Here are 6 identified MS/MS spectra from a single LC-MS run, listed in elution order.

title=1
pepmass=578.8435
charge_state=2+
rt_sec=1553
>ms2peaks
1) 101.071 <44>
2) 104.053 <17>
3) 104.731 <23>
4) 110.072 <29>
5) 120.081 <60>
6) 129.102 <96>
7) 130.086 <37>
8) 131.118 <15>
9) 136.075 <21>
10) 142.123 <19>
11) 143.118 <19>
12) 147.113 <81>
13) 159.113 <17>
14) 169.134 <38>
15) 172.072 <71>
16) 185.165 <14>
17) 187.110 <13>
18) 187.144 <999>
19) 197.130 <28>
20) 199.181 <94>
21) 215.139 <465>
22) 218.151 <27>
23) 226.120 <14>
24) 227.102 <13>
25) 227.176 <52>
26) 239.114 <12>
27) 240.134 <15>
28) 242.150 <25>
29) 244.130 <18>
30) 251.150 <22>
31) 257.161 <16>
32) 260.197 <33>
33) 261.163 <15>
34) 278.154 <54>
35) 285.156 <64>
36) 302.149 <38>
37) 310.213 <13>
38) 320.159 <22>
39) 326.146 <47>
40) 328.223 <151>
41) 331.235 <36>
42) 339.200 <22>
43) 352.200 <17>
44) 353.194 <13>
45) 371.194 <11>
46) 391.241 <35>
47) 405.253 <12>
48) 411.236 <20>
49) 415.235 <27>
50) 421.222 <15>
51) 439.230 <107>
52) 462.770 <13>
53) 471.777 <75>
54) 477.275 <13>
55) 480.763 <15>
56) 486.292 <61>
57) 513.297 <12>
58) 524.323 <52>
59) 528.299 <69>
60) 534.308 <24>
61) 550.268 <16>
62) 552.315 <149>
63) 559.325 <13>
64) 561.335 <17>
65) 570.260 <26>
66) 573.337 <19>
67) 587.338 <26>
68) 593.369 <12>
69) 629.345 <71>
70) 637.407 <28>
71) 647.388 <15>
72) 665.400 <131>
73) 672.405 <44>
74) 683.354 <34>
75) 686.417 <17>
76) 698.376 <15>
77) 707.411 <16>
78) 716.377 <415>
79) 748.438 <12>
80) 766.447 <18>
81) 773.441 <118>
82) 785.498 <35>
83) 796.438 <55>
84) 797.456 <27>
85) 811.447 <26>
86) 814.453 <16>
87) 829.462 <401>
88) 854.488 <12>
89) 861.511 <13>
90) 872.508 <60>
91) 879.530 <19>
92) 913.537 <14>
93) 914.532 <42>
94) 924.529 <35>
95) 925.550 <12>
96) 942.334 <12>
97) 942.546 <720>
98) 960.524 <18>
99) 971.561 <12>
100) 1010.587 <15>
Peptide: TILLSTHIMK
Reliability: 99%
Other contenders: nothing close
Molecular formula: C52H93N13O14S | Explained intensity: 68% | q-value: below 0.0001 | Precursor neutral mass: 1155.672 Da
Peaks accounted for:
147.113,y1+
278.154,y2+
391.241,y3+
528.299,y4+
629.345,y5+
716.377,y6+
829.462,y7+
415.235,y7++
942.546,y8+
471.777,y8++
215.139,b2+
328.223,b3+
766.447,b7+
879.530,b8+
129.102,y1-H2O+
130.086,y1-NH3+
811.447,y7-H2O+
924.529,y8-H2O+
462.770,y8-H2O++
197.130,b2-H2O+
310.213,b3-H2O+
748.438,b7-H2O+
187.144,a2+
199.181,internal IL-CO
227.176,internal IL
239.114,internal TH
251.150,internal HI
326.146,internal STH
352.200,internal THI
439.230,internal LSTH
104.053,immonium M
110.072,immonium H

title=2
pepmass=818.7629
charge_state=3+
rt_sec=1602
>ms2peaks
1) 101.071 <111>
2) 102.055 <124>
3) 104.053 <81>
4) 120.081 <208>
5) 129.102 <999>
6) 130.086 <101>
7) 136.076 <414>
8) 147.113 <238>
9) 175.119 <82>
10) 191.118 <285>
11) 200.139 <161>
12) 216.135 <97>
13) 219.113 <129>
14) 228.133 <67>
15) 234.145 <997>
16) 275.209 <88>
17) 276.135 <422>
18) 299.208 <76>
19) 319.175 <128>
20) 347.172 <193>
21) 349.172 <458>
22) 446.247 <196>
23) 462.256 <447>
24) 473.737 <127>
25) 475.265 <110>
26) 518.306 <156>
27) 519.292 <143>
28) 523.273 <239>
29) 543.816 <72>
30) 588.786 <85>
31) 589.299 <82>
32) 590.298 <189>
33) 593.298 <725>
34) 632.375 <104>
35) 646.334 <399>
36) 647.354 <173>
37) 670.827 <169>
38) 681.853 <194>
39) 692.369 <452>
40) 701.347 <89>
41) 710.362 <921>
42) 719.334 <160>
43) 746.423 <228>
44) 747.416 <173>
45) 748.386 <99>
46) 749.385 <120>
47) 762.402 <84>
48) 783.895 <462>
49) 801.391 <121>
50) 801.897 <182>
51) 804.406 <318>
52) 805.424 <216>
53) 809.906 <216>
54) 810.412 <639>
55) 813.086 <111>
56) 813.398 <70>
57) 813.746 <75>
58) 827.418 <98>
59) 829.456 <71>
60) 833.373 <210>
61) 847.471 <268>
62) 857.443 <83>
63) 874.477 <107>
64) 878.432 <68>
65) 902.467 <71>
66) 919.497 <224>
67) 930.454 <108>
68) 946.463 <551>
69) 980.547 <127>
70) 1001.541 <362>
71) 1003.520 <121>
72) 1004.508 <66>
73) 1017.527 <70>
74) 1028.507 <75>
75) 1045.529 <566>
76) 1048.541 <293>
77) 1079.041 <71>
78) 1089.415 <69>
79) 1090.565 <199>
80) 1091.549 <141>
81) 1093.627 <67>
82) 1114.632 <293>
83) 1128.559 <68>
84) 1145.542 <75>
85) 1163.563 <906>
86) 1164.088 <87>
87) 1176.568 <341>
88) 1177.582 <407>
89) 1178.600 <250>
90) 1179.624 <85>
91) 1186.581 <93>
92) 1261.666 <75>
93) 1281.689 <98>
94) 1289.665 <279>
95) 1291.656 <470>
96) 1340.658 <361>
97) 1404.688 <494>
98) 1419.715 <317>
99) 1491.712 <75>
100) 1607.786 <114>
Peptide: KAVGYINTPGIYSSEQVEGWKK
Reliability: 99%
Other contenders: nothing close
Molecular formula: C112H172N28O34 | Explained intensity: 27% | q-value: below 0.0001 | Precursor neutral mass: 2453.267 Da
Peaks accounted for:
147.113,y1+
275.209,y2+
518.306,y4+
647.354,y5+
874.477,y7+
1003.520,y8+
1090.565,y9+
1177.582,y10+
589.299,y10++
1340.658,y11+
670.827,y11++
1607.786,y14+
804.406,y14++
200.139,b2+
299.208,b3+
519.292,b5+
632.375,b6+
746.423,b7+
847.471,b8+
1001.541,b10+
1114.632,b11+
129.102,y1-H2O+
130.086,y1-NH3+
857.443,y7-NH3+
829.456,b8-H2O+
813.086,prec-NH3+++
228.133,internal AVG
101.071,immonium Q
102.055,immonium E
136.076,immonium Y
Looks chimeric with: AFGAKDENIVMLDSK/2 at m/z 819.42, with b2+ 219.113, y2+ 234.145, b3+ 276.135, b4+ 347.172, y3+ 349.172, y4+ 462.256, b5+ 475.265, y5+ 593.298, y6+ 692.369, b7+ 719.334, y8+ 919.497, b9+ 946.463, b10+ 1045.529, y9+ 1048.541, y10+ 1163.563, b11+ 1176.568, y11+ 1291.656, b13+ 1404.688, y13+ 1419.715, b14+ 1491.712

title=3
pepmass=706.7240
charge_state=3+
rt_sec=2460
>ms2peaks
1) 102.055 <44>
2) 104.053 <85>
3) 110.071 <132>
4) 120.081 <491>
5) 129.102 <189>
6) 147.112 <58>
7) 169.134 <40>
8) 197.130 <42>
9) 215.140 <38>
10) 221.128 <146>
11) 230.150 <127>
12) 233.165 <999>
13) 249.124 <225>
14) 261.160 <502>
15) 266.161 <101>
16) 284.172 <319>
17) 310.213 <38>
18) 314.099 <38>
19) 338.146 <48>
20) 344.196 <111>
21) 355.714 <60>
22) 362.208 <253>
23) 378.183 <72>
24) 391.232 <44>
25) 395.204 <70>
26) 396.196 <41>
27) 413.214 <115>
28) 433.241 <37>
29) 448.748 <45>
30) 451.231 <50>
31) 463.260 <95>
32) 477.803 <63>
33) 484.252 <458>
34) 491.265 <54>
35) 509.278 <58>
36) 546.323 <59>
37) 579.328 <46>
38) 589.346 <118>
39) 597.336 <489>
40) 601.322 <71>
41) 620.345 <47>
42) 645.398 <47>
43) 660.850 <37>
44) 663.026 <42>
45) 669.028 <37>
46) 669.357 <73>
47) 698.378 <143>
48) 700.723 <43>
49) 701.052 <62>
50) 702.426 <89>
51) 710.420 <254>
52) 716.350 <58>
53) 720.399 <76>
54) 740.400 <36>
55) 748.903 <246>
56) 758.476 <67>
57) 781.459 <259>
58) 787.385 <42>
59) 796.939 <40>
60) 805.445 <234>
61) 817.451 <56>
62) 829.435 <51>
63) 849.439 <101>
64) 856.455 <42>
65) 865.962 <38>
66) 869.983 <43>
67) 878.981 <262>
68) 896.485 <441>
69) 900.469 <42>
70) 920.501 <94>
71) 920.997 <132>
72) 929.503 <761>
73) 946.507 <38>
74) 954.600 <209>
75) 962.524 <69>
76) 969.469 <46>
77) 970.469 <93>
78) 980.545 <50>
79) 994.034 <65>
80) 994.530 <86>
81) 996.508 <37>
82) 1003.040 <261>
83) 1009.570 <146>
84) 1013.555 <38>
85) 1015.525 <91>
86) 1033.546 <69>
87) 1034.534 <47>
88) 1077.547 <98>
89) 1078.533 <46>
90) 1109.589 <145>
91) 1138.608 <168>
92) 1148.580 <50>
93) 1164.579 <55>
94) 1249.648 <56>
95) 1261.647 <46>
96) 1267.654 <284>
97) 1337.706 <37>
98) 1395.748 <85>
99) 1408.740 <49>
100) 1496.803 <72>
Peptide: IFTFLTKEEIDALIAEHK
Reliability: 99%
Other contenders: nothing close
Molecular formula: C99H156N22O29 | Explained intensity: 78% | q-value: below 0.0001 | Precursor neutral mass: 2117.150 Da
Peaks accounted for:
147.112,y1+
284.172,y2+
413.214,y3+
484.252,y4+
597.336,y5+
710.420,y6+
355.714,y6++
781.459,y7+
391.232,y7++
896.485,y8+
448.748,y8++
1009.570,y9+
1138.608,y10+
1267.654,y11+
1395.748,y12+
698.378,y12++
1496.803,y13+
748.903,y13++
805.445,y14++
878.981,y15++
929.503,y16++
1003.040,y17++
669.028,y17+++
261.160,b2+
362.208,b3+
509.278,b4+
980.545,b8+
1109.589,b9+
1337.706,b11+
669.357,b11++
1408.740,b12+
129.102,y1-H2O+
266.161,y2-H2O+
395.204,y3-H2O+
579.328,y5-H2O+
1249.648,y11-H2O+
920.501,y16-H2O++
920.997,y16-NH3++
994.034,y17-H2O++
994.530,y17-NH3++
344.196,b3-H2O+
491.265,b4-H2O+
233.165,a2+
700.723,prec-H2O+++
701.052,prec-NH3+++
197.130,internal LT-H2O
215.140,internal LT
221.128,internal FT-CO
230.150,internal TK
249.124,internal FT
338.146,internal AEH
451.231,internal IAEH
102.055,immonium E
110.071,immonium H
120.081,immonium F

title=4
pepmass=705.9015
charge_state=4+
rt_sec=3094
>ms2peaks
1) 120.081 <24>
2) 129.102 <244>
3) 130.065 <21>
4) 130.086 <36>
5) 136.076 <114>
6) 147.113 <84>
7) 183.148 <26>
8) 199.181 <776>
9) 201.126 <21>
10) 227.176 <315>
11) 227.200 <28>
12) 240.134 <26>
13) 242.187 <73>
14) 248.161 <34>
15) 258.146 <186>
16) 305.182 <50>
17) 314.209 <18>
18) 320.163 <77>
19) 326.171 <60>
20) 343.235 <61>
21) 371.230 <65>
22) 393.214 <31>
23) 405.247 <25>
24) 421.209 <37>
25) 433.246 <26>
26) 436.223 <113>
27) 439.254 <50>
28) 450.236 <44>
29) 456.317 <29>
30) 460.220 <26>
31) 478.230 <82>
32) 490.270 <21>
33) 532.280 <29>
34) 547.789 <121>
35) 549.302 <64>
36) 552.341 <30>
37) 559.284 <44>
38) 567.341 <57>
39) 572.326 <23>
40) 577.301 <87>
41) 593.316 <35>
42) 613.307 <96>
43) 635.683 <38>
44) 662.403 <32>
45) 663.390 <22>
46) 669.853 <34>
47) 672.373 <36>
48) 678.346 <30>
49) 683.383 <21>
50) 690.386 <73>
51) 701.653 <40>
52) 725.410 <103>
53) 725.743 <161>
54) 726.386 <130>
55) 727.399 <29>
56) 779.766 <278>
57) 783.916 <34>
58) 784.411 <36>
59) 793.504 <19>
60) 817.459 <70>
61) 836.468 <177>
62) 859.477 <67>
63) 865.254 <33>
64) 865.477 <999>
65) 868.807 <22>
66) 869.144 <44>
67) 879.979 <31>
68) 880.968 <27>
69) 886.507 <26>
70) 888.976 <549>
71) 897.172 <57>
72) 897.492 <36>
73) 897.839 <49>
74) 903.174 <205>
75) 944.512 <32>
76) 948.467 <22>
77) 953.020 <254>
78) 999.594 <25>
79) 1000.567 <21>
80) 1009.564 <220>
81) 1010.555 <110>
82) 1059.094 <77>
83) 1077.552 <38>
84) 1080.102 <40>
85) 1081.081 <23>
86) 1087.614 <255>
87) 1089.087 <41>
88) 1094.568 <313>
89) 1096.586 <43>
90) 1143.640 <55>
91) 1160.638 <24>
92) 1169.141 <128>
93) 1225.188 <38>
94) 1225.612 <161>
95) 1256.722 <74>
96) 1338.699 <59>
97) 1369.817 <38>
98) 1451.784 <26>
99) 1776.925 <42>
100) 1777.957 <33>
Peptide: ILSGLYGVLKPLDLIMPYRLEMGTK
Reliability: 99%
Other contenders: nothing close
Molecular formula: C131H218N30O34S2 | Explained intensity: 81% | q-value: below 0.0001 | Precursor neutral mass: 2819.577 Da
Peaks accounted for:
147.113,y1+
248.161,y2+
305.182,y3+
436.223,y4+
678.346,y6+
1094.568,y9+
547.789,y9++
1225.612,y10+
613.307,y10++
1338.699,y11+
669.853,y11++
1451.784,y12+
726.386,y12++
783.916,y13++
1776.925,y15+
888.976,y15++
953.020,y16++
635.683,y16+++
1009.564,y17++
1059.094,y18++
1087.614,y19++
725.410,y19+++
1169.141,y20++
779.766,y20+++
817.459,y21+++
836.468,y22+++
865.477,y23+++
903.174,y24+++
227.176,b2+
314.209,b3+
371.230,b4+
1369.817,b13+
129.102,y1-H2O+
130.086,y1-NH3+
1077.552,y9-NH3+
879.979,y15-H2O++
944.512,y16-NH3++
1000.567,y17-H2O++
1160.638,y20-NH3++
199.181,a2+
343.235,a4+
701.653,prec-NH3++++
201.126,internal LS
240.134,internal LSG-H2O
242.187,internal LK
258.146,internal LSG
320.163,internal YGV
326.171,internal PLD
421.209,internal SGLY
433.246,internal LYGV
439.254,internal PLDL
552.341,internal PLDLI
683.383,internal PLDLIM
136.076,immonium Y
725.743,y19+++ 13C
784.411,y13++ 13C

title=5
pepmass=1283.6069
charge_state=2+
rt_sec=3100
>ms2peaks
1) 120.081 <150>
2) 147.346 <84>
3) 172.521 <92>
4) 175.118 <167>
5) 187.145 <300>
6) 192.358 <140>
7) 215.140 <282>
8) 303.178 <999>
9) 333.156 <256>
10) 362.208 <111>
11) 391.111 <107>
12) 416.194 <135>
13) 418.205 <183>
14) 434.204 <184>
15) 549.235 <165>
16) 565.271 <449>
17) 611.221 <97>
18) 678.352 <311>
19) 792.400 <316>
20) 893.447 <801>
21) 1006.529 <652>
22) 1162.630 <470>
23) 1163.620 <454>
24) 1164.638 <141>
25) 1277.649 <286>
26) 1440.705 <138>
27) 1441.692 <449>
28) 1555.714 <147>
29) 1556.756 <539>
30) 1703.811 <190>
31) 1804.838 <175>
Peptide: TIFGQTDTFDYDGVITNLFDQR
Reliability: 99%
Other contenders: nothing close
Molecular formula: C115H168N28O39 | Explained intensity: 69% | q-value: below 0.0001 | Precursor neutral mass: 2565.199 Da
Peaks accounted for:
175.118,y1+
303.178,y2+
418.205,y3+
565.271,y4+
678.352,y5+
792.400,y6+
893.447,y7+
1006.529,y8+
1162.630,y10+
1277.649,y11+
1440.705,y12+
1555.714,y13+
215.140,b2+
362.208,b3+
187.145,a2+
333.156,internal FGQ
434.204,internal FGQT
120.081,immonium F

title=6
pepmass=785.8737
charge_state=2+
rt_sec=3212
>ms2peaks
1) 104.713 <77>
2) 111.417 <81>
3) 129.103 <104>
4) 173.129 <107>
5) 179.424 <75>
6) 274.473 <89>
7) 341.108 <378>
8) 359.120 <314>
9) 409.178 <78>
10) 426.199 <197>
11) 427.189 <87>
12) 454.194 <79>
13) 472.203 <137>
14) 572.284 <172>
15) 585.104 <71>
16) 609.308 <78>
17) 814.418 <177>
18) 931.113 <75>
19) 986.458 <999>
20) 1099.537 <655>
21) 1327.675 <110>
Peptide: ENDILGDLESYFR
Reliability: 99%
Other contenders: nothing close
Molecular formula: C69H103N17O25 | Explained intensity: 73% | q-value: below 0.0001 | Precursor neutral mass: 1569.733 Da
Peaks accounted for:
572.284,y4+
814.418,y6+
986.458,y8+
1099.537,y9+
1327.675,y11+
359.120,b3+
472.203,b4+
341.108,b3-H2O+
454.194,b4-H2O+

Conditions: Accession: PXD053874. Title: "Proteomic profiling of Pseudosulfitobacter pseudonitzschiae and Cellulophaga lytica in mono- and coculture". Species listed for the study: Cellulophaga lytica and Pseudosulfitobacter pseudonitzschiae. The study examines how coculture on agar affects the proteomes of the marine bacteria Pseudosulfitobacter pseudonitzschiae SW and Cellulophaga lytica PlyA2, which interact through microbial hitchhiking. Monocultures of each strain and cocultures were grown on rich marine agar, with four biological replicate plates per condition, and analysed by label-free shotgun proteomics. Experimental condition: material: cells from agar colonies; medium: RMAR agar (1.2% agar). Protein digestion was performed with trypsin. For these measurements the instrument was Orbitrap Exploris 480 and fragmentation was done by HCD.